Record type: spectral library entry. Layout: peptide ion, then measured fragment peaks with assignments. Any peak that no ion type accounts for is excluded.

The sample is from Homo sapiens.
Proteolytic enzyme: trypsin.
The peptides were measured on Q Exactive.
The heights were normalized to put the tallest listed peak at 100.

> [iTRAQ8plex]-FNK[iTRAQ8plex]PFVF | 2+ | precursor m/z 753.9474
166.086 12 y1
247.145 4 y2-H2O
265.155 14 y2
305.209 56 intact tag
424.283 35 a1
452.277 84 b1
509.277 16 y4
538.330 13 a2
548.339 18 b4 2+
566.321 100 b2
621.873 52 b5 2+
671.406 5 b6 2+
941.576 4 y5
998.614 5 b3
1038.596 9 y6-NH3
1055.613 11 y6
Match probability: 98%

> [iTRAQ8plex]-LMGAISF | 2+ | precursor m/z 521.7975
104.053 38 immonium M
166.086 91 y1
235.107 11 y2-H2O
253.117 42 y2
305.209 29 intact tag
390.305 18 a1
418.293 100 b1
649.396 18 a4
677.390 59 b4
790.476 9 b5
Match probability: 90%

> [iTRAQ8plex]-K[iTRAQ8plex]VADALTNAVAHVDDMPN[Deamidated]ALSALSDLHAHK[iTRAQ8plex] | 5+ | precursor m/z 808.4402
104.053 13 immonium M
110.072 100 immonium H
159.077 8 int. SA
181.108 7 int. AH-CO
209.104 13 int. AH
213.087 6 int. PN[Deamidated]
237.135 5 int. HV
251.150 6 int. LH
284.124 13 int. PN[Deamidated]A
305.209 14 intact tag
369.256 21 b1 2+
398.739 10 y4 2+
418.791 12 b2 2+
451.315 48 y1
454.310 10 b3 2+
455.280 10 y5 2+
467.187 10 int. HVDD
511.824 31 b4 2+
547.343 17 b5 2+
556.310 5 y7 2+
588.373 31 y2
600.690 12 b12 3+
603.882 13 b6 2+
633.711 7 b13 3+
645.408 10 b7-H2O 2+
654.410 7 b7 2+
659.411 22 y3
672.055 7 b14 3+
672.387 10 b14 3+ iso1
691.886 7 y10 2+
702.424 7 b8-H2O 2+
710.396 44 b15 3+
711.426 35 b8 2+
746.948 46 b9 2+
748.425 9 y11 2+
754.072 7 b16 3+
783.950 9 y12 2+
796.477 27 y4
824.767 5 b18 3+
831.998 22 b11 2+
841.462 7 y13 2+
881.483 5 y14-NH3 2+
889.989 20 y14 2+
909.558 7 y5
955.507 5 y15 2+
1065.093 7 b15 2+
1111.611 9 y7
1130.611 5 b16 2+
1224.689 5 y8
1382.776 5 y10
Match probability: 95%